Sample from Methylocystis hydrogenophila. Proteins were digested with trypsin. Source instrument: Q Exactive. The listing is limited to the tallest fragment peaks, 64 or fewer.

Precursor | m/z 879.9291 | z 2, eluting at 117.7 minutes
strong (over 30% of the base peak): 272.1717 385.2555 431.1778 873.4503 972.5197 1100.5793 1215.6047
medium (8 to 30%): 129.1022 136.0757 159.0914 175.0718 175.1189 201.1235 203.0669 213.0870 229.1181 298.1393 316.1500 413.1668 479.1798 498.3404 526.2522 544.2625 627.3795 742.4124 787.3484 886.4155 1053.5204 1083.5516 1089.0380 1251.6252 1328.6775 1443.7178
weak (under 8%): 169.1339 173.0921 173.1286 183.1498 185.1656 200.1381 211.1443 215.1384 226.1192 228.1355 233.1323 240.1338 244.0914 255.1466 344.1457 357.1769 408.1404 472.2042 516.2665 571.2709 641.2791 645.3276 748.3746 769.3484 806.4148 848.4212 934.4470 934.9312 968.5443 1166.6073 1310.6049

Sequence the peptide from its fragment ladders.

Converting the precursor at m/z 879.9291 (2+) to neutral mass gives 1757.844 Da.

y series, read from the C-terminus, starting from water plus a proton (19.018):
y1 175.1189: +156.1011 = R
y2 272.1717: +97.0528 = P
y3 385.2555: +113.0838 = L/I
y4 498.3404: +113.0849 = L/I
y5 627.3795: +129.0391 = E
y6 742.4124: +115.0329 = D
y7 873.4503: +131.0379 = M
y8 972.5197: +99.0694 = V
y9 1100.5793: +128.0596 = Q
y10 1215.6047: +115.0254 = D
y11 1328.6775: +113.0728 = L/I
y12 1443.7178: +115.0403 = D
Taking the last y ion from MH+ leaves 315.13 = a gap that may be E + W (this step gives no order)

Reading the b ions from the N-terminus, with a proton (1.007) as the start:
b2 203.0669: +202.0596 = a gap that may be A + M, or D + S (this step gives no order)
b3 316.1500: +113.0831 = L/I
b4 431.1778: +115.0278 = D
b5 544.2625: +113.0847 = L/I
b7 787.3484: +243.0859 = a gap that may be D + Q, or E + N, or G + W (this step gives no order)
b8 886.4155: +99.0671 = V

Partial sequence: <gap 202.0596>LDLDQVMDELLPR. Any L could be I.

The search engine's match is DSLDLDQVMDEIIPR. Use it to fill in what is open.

The gap of 202.0596 is DS, calculated 202.059.
Total: 1757.851 Da calculated, 1757.844 Da from the precursor.

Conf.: confident, 99%
Annotation: 173.13 -> internal-SL-CO | 175.07 -> a2 | 175.12 -> y1 | 183.15 -> internal-IP-CO | 200.14 -> internal-QV-CO | 201.12 -> internal-SL | 203.07 -> b2 | 211.14 -> internal-IP | 228.14 -> internal-QV | 229.12 -> internal-LD | 244.09 -> internal-DQ | 255.15 -> y2-NH3 | 272.17 -> y2 | 298.14 -> b3-H2O | 316.15 -> b3 | 344.15 -> internal-DLD | 357.18 -> internal-LDQ | 385.26 -> y3 | 413.17 -> b4-H2O | 431.18 -> b4 | 472.20 -> internal-DLDQ | 498.34 -> y4 | 516.27 -> a5 | 526.25 -> b5-H2O | 544.26 -> b5 | 627.38 -> y5 | 641.28 -> b6-H2O | 742.41 -> y6 | 787.35 -> b7 | 873.45 -> y7 | 886.42 -> b8 | 972.52 -> y8 | 1083.55 -> y9-NH3 | 1100.58 -> y9 | 1215.60 -> y10 | 1328.68 -> y11 | 1443.72 -> y12